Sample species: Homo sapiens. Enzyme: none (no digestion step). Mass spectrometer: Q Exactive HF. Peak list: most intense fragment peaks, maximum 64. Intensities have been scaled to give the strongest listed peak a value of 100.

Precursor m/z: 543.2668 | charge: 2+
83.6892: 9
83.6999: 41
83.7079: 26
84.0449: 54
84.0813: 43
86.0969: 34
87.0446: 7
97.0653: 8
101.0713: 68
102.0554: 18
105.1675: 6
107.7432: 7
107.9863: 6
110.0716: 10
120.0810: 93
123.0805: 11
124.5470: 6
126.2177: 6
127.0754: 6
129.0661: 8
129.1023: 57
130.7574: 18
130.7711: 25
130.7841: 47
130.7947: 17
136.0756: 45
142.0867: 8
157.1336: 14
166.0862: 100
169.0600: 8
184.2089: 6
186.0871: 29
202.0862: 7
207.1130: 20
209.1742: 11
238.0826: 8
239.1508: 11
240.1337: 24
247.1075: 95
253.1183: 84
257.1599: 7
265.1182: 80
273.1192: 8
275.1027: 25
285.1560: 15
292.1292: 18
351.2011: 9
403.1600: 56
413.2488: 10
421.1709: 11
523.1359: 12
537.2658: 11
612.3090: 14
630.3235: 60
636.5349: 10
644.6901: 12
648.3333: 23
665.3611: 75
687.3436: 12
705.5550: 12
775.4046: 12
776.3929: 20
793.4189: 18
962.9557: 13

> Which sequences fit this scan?
EYQKVGQSF (very high)

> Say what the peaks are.
m/z 84.0449: Imm-E-H2O
m/z 84.0813: Imm-K-NH3
m/z 101.0713: Imm-Q
m/z 102.0554: a(1)
m/z 120.0810: Imm-F
m/z 136.0756: Imm-Y
m/z 166.0862: y(1)
m/z 186.0871: internal GQ
m/z 253.1183: y(2)
m/z 257.1599: internal QK
m/z 265.1182: a(2)
m/z 273.1192: internal GQS
m/z 275.1027: b(2)-H2O
m/z 285.1560: internal VGQ
m/z 292.1292: internal YQ
m/z 403.1600: b(3)-H2O
m/z 413.2488: internal QKVG
m/z 421.1709: b(3)
m/z 537.2658: y(5)
m/z 630.3235: b(5)-H2O
m/z 648.3333: b(5)
m/z 665.3611: y(6)
m/z 687.3436: b(6)-H2O
m/z 775.4046: y(7)-H2O
m/z 776.3929: y(7)-NH3
m/z 793.4189: y(7)

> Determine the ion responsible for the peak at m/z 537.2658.
Ion y(5) is the peak at m/z 537.2658: the last 5 residues (VGQSF), charge 1+.

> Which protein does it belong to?
Sorting nexin-18 (SNX18, Q96RF0), residues 463 to 471.

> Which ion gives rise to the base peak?
m/z: 166.0862 | Ion: y(1) | Description: the last residue (F), charge 1+